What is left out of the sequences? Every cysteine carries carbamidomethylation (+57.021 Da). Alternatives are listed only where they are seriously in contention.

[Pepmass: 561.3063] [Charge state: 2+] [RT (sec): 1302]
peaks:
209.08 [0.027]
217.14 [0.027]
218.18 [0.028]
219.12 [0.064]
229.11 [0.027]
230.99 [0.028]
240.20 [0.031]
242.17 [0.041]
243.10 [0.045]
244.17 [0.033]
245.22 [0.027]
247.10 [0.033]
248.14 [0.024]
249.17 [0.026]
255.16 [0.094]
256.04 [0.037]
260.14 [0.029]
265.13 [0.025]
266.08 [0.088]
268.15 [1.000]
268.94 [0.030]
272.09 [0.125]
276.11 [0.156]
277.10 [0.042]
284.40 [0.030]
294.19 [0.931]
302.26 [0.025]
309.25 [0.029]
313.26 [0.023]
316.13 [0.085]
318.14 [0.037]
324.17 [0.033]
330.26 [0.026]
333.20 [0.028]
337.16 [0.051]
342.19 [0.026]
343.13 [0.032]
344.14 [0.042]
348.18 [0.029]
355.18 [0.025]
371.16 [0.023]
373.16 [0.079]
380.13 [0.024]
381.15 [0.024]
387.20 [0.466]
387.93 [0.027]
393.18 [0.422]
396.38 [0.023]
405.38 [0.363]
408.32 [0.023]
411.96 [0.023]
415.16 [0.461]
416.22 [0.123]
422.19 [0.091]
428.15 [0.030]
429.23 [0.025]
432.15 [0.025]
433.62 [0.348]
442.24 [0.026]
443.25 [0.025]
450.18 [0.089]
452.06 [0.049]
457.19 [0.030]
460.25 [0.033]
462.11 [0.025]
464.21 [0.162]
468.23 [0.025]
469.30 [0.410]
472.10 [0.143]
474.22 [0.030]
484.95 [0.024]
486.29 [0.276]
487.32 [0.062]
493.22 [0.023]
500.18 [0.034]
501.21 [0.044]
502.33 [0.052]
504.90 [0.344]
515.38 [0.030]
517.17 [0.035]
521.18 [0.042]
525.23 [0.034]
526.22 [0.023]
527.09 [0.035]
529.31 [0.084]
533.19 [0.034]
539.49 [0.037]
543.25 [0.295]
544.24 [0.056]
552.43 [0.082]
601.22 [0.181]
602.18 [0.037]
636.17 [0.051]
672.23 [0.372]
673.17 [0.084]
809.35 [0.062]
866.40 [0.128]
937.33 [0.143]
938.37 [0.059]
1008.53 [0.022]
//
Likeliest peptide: LAAGHADITPR (confidence 99%)
PTMs: none
Calculated mass: 1120.5989 Da
Explained intensity: 36%
Backbone bonds with an ion: 9 of 10
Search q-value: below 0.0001
Protein match: Probable xanthine dehydrogenase subunit C (pucC, O32145)
Observed mass: 1120.598 Da
Order not shown by the fragments: P10-R11
Peak annotations:
m/z 469.30: y9(2+)
m/z 672.23: y6
m/z 405.38: y7(2+)
m/z 433.62: y8(2+)
m/z 504.90: y10(2+)
m/z 486.29: y4
m/z 601.22: y5
m/z 937.33: y9
m/z 866.40: y8
m/z 272.09: y2
m/z 255.16: y2-17
m/z 422.19: a5
m/z 450.18: b5
m/z 673.17: y6 iso1
m/z 552.43: p-18(2+)
m/z 373.16: y3
m/z 487.32: y4 iso1
m/z 809.35: y7
m/z 938.37: y9 iso1
m/z 636.17: b7
m/z 521.18: b6
m/z 602.18: y5 iso1
m/z 468.23: y4-18
m/z 355.18: y3-18
m/z 432.15: b5-18
m/z 1008.53: y10

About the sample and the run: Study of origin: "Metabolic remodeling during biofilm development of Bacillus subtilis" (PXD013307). Biological source: Bacillus subtilis subsp. subtilis NCIB 3610 = ATCC 6051 = DSM 10. Cell pellets lysed in 6 M guanidine HCl with heating, methanol precipitation, reduction/alkylation (TCEP/CAA) in urea, overnight trypsin digestion, Strata-X desalting; peptides analysed by nanoLC-MS/MS on Orbitrap instruments. Experimental condition: strain: NCIB 3610; material: pellicle biofilm cells; time: 28 h. The sample was digested using trypsin. Method used for fragmentation: HCD. The fragment scans are low resolution (about ±0.5 m/z).